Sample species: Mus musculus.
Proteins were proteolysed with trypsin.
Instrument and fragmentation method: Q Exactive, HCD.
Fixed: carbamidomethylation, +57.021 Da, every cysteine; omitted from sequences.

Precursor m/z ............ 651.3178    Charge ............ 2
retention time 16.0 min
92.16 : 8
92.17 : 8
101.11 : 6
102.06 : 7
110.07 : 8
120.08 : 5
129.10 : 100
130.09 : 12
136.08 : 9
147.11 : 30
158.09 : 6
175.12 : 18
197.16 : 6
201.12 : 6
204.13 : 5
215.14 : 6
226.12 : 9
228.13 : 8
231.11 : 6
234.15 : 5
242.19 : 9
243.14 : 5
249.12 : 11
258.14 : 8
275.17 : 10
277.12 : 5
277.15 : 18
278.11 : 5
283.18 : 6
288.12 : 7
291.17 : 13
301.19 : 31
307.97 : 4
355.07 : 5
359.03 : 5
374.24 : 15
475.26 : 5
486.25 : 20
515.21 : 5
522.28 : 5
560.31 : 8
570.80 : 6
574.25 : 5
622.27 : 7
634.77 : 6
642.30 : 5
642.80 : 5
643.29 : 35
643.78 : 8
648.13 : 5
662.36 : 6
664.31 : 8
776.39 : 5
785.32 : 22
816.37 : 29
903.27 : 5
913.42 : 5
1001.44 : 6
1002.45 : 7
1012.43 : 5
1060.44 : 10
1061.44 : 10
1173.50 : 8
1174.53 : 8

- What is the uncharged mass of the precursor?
  1300.621 Da [(m/z − 1.00728) × 2].

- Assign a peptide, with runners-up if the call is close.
  KLEDPDESSPGK
Estimated probability: 99%
Competing matches: none found

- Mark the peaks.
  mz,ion
129.10,y1-18
301.19,y3
147.11,y1
816.37,y8
486.25,b4
130.09,y1-17
1061.44,y10 iso1
1060.44,y10
242.19,b2
102.06,immonium E
101.11,a1
283.18,y3-18
1001.44,b9
642.80,prec-17^2
642.30,prec-18^2
204.13,y2